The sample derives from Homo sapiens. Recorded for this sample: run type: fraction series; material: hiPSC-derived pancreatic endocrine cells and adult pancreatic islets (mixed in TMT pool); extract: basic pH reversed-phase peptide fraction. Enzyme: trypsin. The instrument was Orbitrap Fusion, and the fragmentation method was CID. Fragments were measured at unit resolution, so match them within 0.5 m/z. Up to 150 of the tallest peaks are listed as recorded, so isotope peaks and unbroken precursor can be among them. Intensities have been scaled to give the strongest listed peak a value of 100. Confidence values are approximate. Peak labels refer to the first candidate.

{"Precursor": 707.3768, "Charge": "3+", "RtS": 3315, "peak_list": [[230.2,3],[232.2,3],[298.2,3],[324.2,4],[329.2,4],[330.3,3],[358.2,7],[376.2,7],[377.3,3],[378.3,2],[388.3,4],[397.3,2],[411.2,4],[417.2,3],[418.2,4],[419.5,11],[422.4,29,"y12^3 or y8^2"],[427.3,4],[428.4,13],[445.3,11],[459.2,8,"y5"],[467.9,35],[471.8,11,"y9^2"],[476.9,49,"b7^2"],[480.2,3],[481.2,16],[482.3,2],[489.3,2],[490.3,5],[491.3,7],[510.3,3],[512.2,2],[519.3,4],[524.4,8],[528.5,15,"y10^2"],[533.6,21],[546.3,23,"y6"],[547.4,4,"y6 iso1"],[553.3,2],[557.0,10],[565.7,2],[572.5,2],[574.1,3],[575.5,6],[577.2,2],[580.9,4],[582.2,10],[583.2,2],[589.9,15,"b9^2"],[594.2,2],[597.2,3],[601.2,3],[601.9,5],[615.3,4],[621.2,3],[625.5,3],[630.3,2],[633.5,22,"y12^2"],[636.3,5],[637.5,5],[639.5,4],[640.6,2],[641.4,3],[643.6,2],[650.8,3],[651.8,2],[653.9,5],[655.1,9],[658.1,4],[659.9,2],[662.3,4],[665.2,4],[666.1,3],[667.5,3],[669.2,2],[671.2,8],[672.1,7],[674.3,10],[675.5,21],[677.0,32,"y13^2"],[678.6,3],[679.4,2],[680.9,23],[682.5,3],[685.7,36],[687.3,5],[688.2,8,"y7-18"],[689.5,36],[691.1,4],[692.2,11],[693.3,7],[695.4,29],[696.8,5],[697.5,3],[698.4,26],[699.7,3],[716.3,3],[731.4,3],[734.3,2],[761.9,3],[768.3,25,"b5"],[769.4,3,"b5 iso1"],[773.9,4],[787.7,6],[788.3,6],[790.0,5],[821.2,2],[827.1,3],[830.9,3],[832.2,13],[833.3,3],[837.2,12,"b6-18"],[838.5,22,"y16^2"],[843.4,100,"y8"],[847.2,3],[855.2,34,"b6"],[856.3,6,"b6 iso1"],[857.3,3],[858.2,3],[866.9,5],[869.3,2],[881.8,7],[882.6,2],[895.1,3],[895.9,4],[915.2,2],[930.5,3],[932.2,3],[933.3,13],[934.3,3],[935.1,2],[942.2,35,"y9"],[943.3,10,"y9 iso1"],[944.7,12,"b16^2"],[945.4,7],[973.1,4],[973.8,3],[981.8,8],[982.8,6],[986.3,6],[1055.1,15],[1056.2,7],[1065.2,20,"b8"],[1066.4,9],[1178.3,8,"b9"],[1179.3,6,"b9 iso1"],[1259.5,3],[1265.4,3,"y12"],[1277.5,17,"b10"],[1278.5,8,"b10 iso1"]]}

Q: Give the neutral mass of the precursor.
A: Mass (neutral) 2119.109 Da, computed as (m/z − 1.00728) × 3.

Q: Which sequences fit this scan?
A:
  [+229.1629]-QSPPESPILVHC[+57.0215]SAGVGR (99%)

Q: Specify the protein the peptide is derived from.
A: Receptor-type tyrosine-protein phosphatase eta (PTPRJ, Q12913), residues 1228 to 1245.

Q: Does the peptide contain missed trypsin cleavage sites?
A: No missed cleavages.

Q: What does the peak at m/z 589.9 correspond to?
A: The ion b9^2 accounts for m/z 589.9: the first 9 residues (QSPPESPIL), charge 2+.

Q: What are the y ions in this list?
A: y5, y6, y8, y9, y10, y12, y13 and y16.